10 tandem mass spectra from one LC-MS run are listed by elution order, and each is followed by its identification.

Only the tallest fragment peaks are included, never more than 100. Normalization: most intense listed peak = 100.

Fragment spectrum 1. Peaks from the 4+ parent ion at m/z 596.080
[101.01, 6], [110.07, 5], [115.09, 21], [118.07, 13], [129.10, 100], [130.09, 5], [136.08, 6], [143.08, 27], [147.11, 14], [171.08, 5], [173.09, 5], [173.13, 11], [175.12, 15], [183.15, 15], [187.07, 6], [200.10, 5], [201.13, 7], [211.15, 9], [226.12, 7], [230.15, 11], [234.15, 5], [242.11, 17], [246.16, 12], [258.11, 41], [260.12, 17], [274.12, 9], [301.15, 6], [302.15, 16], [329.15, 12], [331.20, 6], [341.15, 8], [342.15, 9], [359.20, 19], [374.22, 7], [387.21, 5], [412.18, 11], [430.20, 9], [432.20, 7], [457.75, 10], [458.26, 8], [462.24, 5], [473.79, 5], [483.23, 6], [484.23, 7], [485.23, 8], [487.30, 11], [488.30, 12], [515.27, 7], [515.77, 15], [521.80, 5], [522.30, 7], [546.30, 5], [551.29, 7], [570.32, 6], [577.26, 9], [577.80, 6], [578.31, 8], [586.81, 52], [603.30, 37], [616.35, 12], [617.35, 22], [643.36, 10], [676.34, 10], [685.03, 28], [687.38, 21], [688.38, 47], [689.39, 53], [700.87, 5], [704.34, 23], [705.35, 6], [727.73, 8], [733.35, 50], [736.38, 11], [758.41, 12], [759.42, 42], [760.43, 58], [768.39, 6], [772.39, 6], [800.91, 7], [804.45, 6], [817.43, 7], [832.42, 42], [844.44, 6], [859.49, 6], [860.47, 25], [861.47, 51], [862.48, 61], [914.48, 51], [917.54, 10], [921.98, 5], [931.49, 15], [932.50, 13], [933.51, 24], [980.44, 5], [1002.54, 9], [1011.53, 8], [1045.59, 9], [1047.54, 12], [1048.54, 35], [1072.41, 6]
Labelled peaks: 175.12 y1 | 246.16 y2 | 603.30 y5 | 302.15 y5²⁺ | 704.34 y6 | 817.43 y7 | 914.48 y8 | 457.75 y8²⁺ | 521.80 y9²⁺ | 643.36 y12²⁺ | 700.87 y13²⁺ | 736.38 y14²⁺ | 800.91 y15²⁺ | 921.98 y17²⁺ | 685.03 y19³⁺ | 727.73 y20³⁺ | 201.13 b2 | 522.30 b15³⁺ | 173.13 a2
Best hit: VTKPINKEADGSVKPITPMEAR (99%)
Chemical formula: C103H177N29O33S
Share of listed intensity explained: 17%

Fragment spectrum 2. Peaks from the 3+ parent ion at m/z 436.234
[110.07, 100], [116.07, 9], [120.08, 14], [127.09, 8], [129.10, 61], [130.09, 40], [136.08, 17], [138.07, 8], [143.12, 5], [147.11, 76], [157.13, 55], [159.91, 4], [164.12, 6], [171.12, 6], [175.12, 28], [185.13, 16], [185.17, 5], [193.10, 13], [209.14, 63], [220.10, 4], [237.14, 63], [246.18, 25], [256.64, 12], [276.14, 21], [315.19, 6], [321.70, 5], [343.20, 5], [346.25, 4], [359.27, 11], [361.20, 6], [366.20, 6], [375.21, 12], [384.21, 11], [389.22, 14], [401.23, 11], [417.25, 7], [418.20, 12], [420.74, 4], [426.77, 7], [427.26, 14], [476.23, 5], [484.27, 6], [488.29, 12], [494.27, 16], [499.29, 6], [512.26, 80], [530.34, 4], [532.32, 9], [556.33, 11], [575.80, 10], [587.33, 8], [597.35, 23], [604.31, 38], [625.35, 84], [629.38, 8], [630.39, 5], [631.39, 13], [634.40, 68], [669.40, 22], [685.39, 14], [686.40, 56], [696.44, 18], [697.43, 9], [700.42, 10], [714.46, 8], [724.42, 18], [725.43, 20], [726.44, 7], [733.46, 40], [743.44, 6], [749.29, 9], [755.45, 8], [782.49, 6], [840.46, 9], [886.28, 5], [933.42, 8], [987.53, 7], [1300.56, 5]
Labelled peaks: 147.11 y1 | 346.25 y3 | 725.43 y6 | 840.46 y7 | 420.74 y7²⁺ | 987.53 y8 | 494.27 y8²⁺ | 575.80 y9²⁺ | 604.31 y10²⁺ | 130.09 y1-NH3 | 129.10 a2 | 110.07 immonium H | 120.08 immonium F | 136.08 immonium Y
Best hit: VGYFDHELAKK (99%)
Chemical formula: C61H91N15O17
Share of listed intensity explained: 28%
Apparently also in the isolation window: HVFQIVK (2+), giving 237.14 b2 | 246.18 y2 | 359.27 y3 | 384.21 b3 | 512.26 b4 | 625.35 b5 | 634.40 y5 | 724.42 b6 | 733.46 y6

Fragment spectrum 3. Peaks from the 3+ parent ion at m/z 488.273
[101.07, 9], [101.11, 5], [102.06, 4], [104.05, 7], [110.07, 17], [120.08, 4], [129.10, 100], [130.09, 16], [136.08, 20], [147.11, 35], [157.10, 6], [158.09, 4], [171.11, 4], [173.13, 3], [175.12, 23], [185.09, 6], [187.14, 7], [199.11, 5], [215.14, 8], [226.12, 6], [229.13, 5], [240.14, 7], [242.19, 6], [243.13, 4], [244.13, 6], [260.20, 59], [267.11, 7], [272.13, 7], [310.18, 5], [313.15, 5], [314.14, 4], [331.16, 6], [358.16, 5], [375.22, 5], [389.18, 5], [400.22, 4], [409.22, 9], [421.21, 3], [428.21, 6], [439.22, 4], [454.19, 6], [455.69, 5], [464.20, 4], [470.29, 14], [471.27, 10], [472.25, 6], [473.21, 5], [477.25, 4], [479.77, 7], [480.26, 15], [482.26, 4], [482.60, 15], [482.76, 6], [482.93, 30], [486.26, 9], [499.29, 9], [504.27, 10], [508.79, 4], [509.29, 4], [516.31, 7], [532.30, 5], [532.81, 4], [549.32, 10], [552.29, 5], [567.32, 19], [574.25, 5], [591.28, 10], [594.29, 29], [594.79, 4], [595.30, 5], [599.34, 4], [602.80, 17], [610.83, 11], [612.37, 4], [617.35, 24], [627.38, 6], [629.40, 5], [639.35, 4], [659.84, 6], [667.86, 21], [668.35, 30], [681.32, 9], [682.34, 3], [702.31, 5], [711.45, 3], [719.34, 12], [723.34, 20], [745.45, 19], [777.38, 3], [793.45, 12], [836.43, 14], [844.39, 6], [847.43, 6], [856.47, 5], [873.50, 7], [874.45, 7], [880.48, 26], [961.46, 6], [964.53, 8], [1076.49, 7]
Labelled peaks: 175.12 y1 | 409.22 y3 | 480.26 y4 | 594.29 y5 | 723.34 y6 | 836.43 y7 | 964.53 y8 | 482.76 y8²⁺ | 532.30 y9²⁺ | 639.35 y11²⁺ | 667.86 y12²⁺ | 400.22 b4 | 499.29 b5 | 627.38 b6 | 158.09 y1-NH3 | 101.11 a1 | 482.26 p-H2O³⁺ | 482.60 p-NH3³⁺ | 102.06 immonium E | 120.08 immonium F
Best hit: KGDVVKIENAFSR (99%)
Chemical formula: C64H107N19O20
Share of listed intensity explained: 20%
Apparently also in the isolation window: KDSPYQKLEDLK (3+), giving 147.11 y1 | 244.13 b2 | 260.20 y2 | 331.16 b3 | 375.22 y3 | 428.21 b4 | 504.27 y4 | 591.28 b5 | 617.35 y5 | 719.34 b6 | 745.45 y6

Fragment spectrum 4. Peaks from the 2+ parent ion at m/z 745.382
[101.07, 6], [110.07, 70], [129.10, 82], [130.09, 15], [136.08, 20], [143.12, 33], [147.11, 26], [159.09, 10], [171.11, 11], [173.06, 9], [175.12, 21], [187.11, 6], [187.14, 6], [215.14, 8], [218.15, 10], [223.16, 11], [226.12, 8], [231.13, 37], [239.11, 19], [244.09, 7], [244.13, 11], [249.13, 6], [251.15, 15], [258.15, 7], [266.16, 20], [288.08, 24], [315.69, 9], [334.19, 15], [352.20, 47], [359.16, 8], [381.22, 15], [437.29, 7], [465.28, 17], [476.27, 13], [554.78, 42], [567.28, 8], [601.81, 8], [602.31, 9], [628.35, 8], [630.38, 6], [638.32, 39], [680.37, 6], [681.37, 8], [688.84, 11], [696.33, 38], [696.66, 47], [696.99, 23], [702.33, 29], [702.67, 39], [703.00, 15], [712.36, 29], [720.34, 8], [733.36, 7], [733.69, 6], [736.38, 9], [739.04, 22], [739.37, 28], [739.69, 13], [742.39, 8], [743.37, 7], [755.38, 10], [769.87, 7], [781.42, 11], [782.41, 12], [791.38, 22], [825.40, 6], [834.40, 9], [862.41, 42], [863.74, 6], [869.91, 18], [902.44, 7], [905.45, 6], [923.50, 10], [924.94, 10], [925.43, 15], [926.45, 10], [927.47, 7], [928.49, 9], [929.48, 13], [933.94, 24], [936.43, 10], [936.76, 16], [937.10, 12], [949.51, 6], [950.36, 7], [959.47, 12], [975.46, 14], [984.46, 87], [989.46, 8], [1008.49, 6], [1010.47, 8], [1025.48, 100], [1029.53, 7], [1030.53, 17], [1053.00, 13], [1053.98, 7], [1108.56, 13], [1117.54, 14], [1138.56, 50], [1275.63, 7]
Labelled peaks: 175.12 y1 | 476.27 y4 | 720.34 y6 | 791.38 y7 | 862.41 y8 | 1025.48 y9 | 1138.56 y10 | 1275.63 y11 | 638.32 y11²⁺ | 688.84 y12²⁺ | 215.14 b2 | 352.20 b3 | 465.28 b4 | 628.35 b5 | 702.33 y6-H2O | 334.19 b3-H2O | 681.37 b6-H2O | 187.14 a2 | 437.29 a4 | 736.38 p-H2O²⁺ | 110.07 immonium H | 136.08 immonium Y
Best hit: ITHLYAAEDLMGR (99%)
Chemical formula: C65H104N18O20S
Share of listed intensity explained: 31%
Apparently also in the isolation window: GDAEGTGFSMYQVK (2+), giving 147.11 y1 | 173.06 b2 | 244.09 b3 | 755.38 y6 | 959.47 y8 | 1117.54 y10

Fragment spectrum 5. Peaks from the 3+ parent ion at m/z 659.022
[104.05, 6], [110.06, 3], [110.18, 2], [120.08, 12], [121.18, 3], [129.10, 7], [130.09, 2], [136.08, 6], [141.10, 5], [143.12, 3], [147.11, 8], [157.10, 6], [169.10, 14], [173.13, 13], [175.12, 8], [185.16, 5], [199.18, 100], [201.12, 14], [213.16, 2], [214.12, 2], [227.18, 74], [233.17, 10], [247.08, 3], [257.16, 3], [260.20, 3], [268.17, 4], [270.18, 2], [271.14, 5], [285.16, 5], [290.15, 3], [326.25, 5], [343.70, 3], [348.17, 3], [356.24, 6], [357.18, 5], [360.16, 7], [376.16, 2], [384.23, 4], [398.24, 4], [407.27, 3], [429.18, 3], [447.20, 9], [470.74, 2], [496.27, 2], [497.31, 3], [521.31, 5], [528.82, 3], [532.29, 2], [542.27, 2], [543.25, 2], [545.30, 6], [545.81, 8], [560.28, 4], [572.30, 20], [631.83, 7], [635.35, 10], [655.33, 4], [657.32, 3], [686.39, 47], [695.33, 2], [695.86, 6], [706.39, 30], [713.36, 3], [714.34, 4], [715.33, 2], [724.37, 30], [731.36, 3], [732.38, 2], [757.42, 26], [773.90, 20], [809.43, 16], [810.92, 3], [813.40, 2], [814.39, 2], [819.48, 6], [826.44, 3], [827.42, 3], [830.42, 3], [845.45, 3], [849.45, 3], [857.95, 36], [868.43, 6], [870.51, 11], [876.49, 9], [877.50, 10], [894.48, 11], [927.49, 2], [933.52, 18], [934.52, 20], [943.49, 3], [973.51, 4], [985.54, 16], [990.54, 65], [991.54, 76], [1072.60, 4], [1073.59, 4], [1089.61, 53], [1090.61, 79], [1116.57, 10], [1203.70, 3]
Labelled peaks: 175.12 y1 | 290.15 y2 | 631.83 y11²⁺ | 695.86 y12²⁺ | 724.37 y13²⁺ | 773.90 y14²⁺ | 809.43 y15²⁺ | 857.95 y16²⁺ | 572.30 y16³⁺ | 233.17 a2 | 120.08 immonium F
Best hit: FLPAVGQGALGIEFREDR (90%)
Chemical formula: C89H139N25O26
Share of listed intensity explained: 15%
Apparently also in the isolation window: LIVGGGIANNFIK (2+), giving 147.11 y1 | 227.18 b2 | 260.20 y2 | 326.25 b3 | 407.27 y3 | 497.31 b6 | 521.31 y4 | 635.35 y5 | 706.39 y6 | 819.48 y7 | 876.49 y8 | 933.52 y9 | 990.54 y10 | 1089.61 y11

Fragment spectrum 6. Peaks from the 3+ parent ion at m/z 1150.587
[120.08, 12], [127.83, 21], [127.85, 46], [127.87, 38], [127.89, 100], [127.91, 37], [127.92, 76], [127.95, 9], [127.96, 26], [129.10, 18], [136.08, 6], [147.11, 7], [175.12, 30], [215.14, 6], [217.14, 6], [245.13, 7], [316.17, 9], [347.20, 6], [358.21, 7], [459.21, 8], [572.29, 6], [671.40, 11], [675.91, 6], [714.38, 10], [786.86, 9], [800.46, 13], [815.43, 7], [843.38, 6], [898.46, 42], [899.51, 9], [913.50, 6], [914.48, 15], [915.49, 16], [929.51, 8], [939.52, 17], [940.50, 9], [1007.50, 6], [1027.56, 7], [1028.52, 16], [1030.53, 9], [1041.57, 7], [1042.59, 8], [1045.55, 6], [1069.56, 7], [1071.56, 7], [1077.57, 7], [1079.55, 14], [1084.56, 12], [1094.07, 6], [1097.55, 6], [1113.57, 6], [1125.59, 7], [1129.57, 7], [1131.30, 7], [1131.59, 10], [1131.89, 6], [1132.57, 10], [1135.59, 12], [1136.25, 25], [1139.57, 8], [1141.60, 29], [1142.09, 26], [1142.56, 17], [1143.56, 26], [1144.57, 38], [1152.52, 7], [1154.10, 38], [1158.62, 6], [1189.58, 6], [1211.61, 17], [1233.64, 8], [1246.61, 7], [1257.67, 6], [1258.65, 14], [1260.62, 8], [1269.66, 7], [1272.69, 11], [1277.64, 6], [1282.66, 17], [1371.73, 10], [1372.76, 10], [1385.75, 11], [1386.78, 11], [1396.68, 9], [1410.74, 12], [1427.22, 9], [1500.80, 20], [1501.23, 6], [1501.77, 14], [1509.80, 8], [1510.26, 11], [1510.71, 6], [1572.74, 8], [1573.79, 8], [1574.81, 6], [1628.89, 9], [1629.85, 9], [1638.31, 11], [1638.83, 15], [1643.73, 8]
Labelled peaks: 175.12 y1 | 1282.66 y11 | 939.52 y16²⁺ | 1154.10 y19²⁺ | 1211.61 y20²⁺ | 245.13 b2 | 316.17 b3 | 913.50 b8 | 1028.52 b9 | 1143.56 b10 | 1572.74 b13 | 786.86 b13²⁺ | 1084.56 b18²⁺ | 1573.79 b27²⁺ | 1638.31 b28²⁺ | 1260.62 y21-NH3²⁺ | 217.14 a2 | 1144.57 p-H2O³⁺ | 120.08 immonium F
Best hit: MLAVNLDRDDNWELLVNRPISTASQFFER (90%)
Chemical formula: C152H237N43O47S
Share of listed intensity explained: 21%
Apparently also in the isolation window: LSEELVKELTELPVEELAEK (2+), giving 147.11 y1 | 347.20 y3 | 459.21 b4 | 572.29 b5 | 914.48 y8 | 1257.67 y11

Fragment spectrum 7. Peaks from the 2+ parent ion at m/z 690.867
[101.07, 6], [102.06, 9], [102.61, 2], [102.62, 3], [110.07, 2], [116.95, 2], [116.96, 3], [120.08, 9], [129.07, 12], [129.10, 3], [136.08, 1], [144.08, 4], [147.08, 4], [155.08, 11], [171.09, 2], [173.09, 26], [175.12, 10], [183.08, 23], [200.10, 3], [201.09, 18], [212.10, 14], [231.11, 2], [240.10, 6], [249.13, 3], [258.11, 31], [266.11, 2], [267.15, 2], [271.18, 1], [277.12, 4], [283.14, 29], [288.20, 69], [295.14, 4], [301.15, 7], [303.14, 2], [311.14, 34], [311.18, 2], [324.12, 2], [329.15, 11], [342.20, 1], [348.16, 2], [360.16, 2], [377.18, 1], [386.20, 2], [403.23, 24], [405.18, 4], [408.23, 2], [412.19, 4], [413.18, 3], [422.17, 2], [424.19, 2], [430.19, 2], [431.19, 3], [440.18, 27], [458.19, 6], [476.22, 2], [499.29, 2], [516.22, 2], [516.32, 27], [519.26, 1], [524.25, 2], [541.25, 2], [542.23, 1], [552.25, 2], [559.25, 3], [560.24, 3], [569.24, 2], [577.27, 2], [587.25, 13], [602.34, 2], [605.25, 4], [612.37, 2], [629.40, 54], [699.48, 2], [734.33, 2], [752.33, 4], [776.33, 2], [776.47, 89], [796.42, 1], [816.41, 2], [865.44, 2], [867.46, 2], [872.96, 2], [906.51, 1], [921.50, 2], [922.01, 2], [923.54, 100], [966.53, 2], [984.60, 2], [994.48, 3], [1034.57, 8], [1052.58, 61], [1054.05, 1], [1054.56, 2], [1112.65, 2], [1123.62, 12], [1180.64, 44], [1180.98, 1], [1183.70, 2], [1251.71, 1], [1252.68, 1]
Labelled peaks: 175.12 y1 | 288.20 y2 | 403.23 y3 | 516.32 y4 | 629.40 y5 | 776.47 y6 | 923.54 y7 | 1052.58 y8 | 1123.62 y9 | 1180.64 y10 | 201.09 b2 | 258.11 b3 | 329.15 b4 | 458.19 b5 | 605.25 b6 | 752.33 b7 | 271.18 y2-NH3 | 386.20 y3-NH3 | 499.29 y4-NH3 | 612.37 y5-NH3 | 906.51 y7-NH3 | 1034.57 y8-H2O | 183.08 b2-H2O | 240.10 b3-H2O | 311.14 b4-H2O | 440.18 b5-H2O | 587.25 b6-H2O | 102.06 a1 | 173.09 a2 | 301.15 a4 | 430.19 a5 | 101.07 AG-CO internal | 129.07 AG internal | 200.10 AGA internal | 249.13 EF-CO internal | 267.15 FF-CO internal | 277.12 EF internal | 295.14 FF internal | 342.20 LLD internal | 348.16 AEF internal | 405.18 GAEF internal | 408.23 FFL internal | 424.19 EFF internal | 120.08 immonium F
Best hit: EAGAEFFLLDLR (99%)
Chemical formula: C64H97N15O19
Share of listed intensity explained: 83%
Apparently also in the isolation window: HWIEWIELVADGVSYKK (3+), giving 796.42 y7 | 865.44 b6 | 867.46 y8 | 966.53 y9

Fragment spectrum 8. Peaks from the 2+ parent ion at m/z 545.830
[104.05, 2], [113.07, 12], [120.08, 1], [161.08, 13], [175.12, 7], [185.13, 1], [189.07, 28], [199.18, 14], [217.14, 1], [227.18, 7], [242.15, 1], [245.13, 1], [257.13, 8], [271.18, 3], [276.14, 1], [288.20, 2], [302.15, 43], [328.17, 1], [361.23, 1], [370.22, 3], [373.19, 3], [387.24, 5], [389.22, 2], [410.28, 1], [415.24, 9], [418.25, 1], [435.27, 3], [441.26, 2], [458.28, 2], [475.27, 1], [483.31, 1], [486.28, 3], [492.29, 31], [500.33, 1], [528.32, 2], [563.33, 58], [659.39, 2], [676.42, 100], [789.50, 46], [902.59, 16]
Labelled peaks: 175.12 y1 | 288.20 y2 | 435.27 y3 | 492.29 y4 | 563.33 y5 | 676.42 y6 | 789.50 y7 | 902.59 y8 | 189.07 b2 | 302.15 b3 | 415.24 b4 | 528.32 b5 | 271.18 y2-NH3 | 418.25 y3-NH3 | 475.27 y4-NH3 | 659.39 y6-NH3 | 161.08 a2 | 387.24 a4 | 500.33 a5 | 185.13 LA internal | 199.18 LI-CO internal | 217.14 ML-CO internal | 227.18 LI internal | 242.15 LAG internal | 245.13 ML internal | 276.14 AGF internal | 389.22 LAGF internal | 104.05 immonium M | 120.08 immonium F
Best hit: GMLILAGFLR (99%)
Chemical formula: C51H87N13O11S
Share of listed intensity explained: 92%

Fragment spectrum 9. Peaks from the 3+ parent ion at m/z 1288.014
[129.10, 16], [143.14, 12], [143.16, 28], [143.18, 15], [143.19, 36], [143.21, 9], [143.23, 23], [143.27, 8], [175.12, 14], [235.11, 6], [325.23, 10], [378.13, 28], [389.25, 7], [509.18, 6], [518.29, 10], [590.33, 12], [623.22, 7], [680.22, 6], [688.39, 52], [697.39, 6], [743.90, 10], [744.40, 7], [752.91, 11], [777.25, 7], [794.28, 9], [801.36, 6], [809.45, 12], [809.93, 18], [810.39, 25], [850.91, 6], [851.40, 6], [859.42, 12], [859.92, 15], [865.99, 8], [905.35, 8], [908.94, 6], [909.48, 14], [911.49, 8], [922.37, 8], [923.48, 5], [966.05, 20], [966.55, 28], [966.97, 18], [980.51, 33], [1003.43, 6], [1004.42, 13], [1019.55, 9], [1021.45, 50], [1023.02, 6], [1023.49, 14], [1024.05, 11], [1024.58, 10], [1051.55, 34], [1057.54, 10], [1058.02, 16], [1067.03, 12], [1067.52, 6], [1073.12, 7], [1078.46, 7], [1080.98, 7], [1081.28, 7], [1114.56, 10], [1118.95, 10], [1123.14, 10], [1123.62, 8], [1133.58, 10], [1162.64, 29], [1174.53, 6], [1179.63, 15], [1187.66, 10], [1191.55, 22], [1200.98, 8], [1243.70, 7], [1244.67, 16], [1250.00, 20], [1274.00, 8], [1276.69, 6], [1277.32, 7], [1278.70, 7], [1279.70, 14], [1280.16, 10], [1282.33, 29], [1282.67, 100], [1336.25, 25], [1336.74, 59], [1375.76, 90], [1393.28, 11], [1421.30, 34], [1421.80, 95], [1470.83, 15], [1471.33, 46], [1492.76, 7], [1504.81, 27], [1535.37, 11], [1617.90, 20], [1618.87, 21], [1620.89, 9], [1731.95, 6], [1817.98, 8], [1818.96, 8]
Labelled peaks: 175.12 y1 | 389.25 y3 | 518.29 y4 | 923.48 y7 | 980.51 y8 | 1051.55 y9 | 1179.63 y10 | 590.33 y10²⁺ | 1278.70 y11 | 1375.76 y12 | 688.39 y12²⁺ | 1504.81 y13 | 752.91 y13²⁺ | 1617.90 y14 | 809.45 y14²⁺ | 865.99 y15²⁺ | 1817.98 y16 | 966.05 y17²⁺ | 1243.70 y22²⁺ | 1336.25 y24²⁺ | 1421.30 y26²⁺ | 1470.83 y27²⁺ | 378.13 b3 | 509.18 b4 | 623.22 b5 | 794.28 b7 | 922.37 b8 | 1021.45 b9 | 1078.46 b10 | 1191.55 b11 | 859.42 b16²⁺ | 908.94 b17²⁺ | 1023.02 b19²⁺ | 743.90 y13-H2O²⁺ | 744.40 y13-NH3²⁺ | 777.25 b7-NH3 | 905.35 b8-NH3 | 1003.43 b9-H2O | 1004.42 b9-NH3 | 1174.53 b11-NH3 | 801.36 b15-NH3²⁺ | 850.91 b16-NH3²⁺ | 1057.54 b20-H2O²⁺ | 1058.02 b20-NH3²⁺ | 1114.56 b21-NH3²⁺ | 235.11 a2 | 1282.33 p-NH3³⁺ | 325.23 PVK internal | 859.92 b16²⁺ isotope | 966.55 y17²⁺ isotope | 1282.67 p-NH3³⁺ isotope | 1336.74 y24²⁺ isotope | 1421.80 y26²⁺ isotope | 1471.33 y27²⁺ isotope
Best hit: DFDMNGNKVGIGQLEVVDLSILEPVKAGLYEEITR (99%)
Chemical formula: C171H277N43O56S
Share of listed intensity explained: 66%

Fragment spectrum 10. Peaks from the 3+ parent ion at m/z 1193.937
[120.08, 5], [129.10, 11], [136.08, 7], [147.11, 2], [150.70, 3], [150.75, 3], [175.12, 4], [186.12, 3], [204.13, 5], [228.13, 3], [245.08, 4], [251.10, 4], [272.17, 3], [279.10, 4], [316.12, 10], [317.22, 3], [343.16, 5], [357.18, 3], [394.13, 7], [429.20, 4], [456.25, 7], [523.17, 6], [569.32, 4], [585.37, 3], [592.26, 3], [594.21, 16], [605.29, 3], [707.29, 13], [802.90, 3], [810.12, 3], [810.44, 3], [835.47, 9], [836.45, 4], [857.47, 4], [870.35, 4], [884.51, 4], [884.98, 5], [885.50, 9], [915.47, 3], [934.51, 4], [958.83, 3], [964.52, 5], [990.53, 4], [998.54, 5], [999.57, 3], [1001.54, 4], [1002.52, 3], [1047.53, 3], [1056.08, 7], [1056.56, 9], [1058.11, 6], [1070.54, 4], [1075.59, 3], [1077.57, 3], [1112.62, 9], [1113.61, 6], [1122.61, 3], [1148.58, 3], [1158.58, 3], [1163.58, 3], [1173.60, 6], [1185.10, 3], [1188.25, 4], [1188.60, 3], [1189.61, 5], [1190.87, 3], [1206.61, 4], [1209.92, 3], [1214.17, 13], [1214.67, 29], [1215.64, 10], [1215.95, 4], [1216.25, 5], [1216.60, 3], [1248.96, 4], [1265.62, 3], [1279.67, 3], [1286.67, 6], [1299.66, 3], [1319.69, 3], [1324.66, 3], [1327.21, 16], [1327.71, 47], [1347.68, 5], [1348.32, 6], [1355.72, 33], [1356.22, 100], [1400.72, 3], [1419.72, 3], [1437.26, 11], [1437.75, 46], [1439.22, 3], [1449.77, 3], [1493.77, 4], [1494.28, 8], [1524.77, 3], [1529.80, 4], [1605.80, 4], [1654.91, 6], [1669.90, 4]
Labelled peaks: 175.12 y1 | 272.17 y2 | 585.37 y5 | 884.51 y8 | 1112.62 y10 | 1214.17 y22²⁺ | 1327.21 y24²⁺ | 1355.72 y25²⁺ | 1437.26 y26²⁺ | 279.10 b2 | 394.13 b3 | 523.17 b4 | 594.21 b5 | 707.29 b6 | 870.35 b7 | 1113.61 y20-NH3²⁺ | 251.10 a2 | 1188.25 p-NH3³⁺ | 316.12 DEA internal | 357.18 EIN internal | 136.08 immonium Y | 1214.67 y22²⁺ isotope | 1327.71 y24²⁺ isotope | 1356.22 y25²⁺ isotope
Best hit: DYDEALYGPEPSEINTGIYALRLDAVESLLPR (90%)
Chemical formula: C160H247N39O54
Share of listed intensity explained: 50%

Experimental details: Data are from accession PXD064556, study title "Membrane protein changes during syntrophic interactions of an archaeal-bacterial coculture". The study covers Nitratidesulfovibrio vulgaris str. Hildenborough and Methanococcus maripaludis S2. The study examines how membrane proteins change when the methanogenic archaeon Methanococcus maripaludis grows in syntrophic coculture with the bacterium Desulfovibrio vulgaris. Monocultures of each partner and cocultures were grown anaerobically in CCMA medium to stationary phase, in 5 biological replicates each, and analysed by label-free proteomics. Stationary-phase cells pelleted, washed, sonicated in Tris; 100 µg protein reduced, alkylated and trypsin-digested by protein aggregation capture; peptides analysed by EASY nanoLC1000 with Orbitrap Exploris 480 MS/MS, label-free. Cleaved with trypsin. Measured on Orbitrap Exploris 480 (HCD).